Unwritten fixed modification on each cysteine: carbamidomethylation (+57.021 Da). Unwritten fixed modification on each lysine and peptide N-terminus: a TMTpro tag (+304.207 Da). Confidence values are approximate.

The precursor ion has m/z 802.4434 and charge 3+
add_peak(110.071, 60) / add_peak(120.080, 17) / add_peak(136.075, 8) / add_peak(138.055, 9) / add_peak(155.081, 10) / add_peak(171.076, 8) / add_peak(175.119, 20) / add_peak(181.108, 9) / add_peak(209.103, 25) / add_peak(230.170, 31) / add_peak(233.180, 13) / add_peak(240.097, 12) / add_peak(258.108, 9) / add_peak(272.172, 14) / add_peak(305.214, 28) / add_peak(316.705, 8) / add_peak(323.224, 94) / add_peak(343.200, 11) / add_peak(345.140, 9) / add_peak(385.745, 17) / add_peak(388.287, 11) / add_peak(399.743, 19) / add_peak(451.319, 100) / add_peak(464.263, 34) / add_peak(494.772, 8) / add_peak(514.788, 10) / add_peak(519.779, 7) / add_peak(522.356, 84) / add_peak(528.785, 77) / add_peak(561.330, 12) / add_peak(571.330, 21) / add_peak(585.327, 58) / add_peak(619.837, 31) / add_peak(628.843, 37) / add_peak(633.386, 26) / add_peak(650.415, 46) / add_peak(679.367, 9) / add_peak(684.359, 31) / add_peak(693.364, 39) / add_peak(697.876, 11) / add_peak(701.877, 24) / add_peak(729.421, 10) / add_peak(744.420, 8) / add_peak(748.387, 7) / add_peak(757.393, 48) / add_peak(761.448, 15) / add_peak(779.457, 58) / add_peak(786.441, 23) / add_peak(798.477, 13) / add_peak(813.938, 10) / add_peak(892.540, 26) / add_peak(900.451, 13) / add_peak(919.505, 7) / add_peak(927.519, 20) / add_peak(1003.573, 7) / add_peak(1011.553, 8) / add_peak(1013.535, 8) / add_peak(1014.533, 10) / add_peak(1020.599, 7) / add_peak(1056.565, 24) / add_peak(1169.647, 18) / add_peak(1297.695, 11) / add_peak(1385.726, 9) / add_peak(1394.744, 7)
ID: HATALEELSEQLEQAK [near certain]
Mods: only the fixed ones | Formula: C92[13C]14H175N23[15N]4O35 | Bond coverage: 12 of 15 | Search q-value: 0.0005 | From protein: Myosin-10 (MYH10, P35580) | Residues: 1201-1216 | Species: Homo sapiens | Observed mass: 2404.308 Da | Residues the ladder does not order: H1-A4
Assigned peaks:
y1 451.319
y2 522.356
b7^2 528.785
immonium H 110.071
b8^2 585.327
y4 779.457
b11^2 757.393
y3 650.415
b10^2 693.364
b9^2 628.843
b6^2 464.263
b9-H2O^2 619.837
b10-H2O^2 684.359
whole tag 305.214
y5 892.540
y3-NH3 633.386
b7 1056.565
b6 927.519
b5^2 399.743
b8 1169.647
y4-H2O 761.448
b5 798.477
EQ-H2O internal 240.097
b4^2 343.200
b12^2 813.938
EQ internal 258.108
SEQ internal 345.140
b10 1385.726
y6 1020.599
b7-H2O^2 519.779
b11-H2O^2 748.387
y6-NH3 1003.573

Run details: This one is from Homo sapiens. For digestion, trypsin was used. Acquired on Orbitrap Exploris 480 with HCD.